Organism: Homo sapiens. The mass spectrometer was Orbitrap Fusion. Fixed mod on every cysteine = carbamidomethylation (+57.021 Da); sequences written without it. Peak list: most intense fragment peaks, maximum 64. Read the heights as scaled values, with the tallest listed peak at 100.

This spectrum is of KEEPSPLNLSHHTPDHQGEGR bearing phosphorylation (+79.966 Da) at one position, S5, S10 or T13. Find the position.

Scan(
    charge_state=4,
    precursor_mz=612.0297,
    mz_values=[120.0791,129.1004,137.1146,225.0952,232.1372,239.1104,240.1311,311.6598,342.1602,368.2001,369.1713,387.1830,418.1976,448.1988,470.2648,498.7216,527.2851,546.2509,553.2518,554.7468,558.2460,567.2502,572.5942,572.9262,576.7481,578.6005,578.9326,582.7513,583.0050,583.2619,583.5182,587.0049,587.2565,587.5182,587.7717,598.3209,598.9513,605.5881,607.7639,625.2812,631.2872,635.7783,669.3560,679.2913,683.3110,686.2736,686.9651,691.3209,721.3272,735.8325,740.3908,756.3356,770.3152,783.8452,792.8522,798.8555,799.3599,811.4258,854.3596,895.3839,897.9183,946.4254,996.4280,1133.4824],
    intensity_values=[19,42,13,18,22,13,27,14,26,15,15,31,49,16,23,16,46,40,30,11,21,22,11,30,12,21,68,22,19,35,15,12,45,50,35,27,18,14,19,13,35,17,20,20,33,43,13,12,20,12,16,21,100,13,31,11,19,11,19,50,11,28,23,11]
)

y(16)+++ at 598.9513, y(12)++ at 679.2913 and y(14)++ at 792.8522 will fit S5 but will not fit S10. Checked against y(10)++ at 567.2502, y(14)++ at 792.8522 and y(9) at 996.4280: S5 fits, no fit for T13. The modification is placed on S5, which gives KEEPS[Phospho]PLNLSHHTPDHQGEGR.

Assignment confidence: very strong
Fragment ions: 232.14 = y(2), 418.20 = y(4), 546.25 = y(5), 683.31 = y(6), 342.16 = y(6)++, 895.38 = y(8), 448.20 = y(8)++, 996.43 = y(9), 498.72 = y(9)++, 1133.48 = y(10), 567.25 = y(10)++, 635.78 = y(11)++, 679.29 = y(12)++, 735.83 = y(13)++, 792.85 = y(14)++, 897.92 = y(16)++, 598.95 = y(16)+++, 686.97 = y(18)+++, 387.18 = b(3), 558.25 = y(10)-H2O++, 783.85 = y(14)-H2O++, 240.13 = b(2)-H2O, 369.17 = b(3)-H2O, 553.25 = b(5)-H3PO4, 587.52 = prec-H3PO4++++, 607.76 = prec-NH3++++, 225.10 = internal SH, 239.11 = internal HT, 587.77 = prec-H3PO4++++ 13C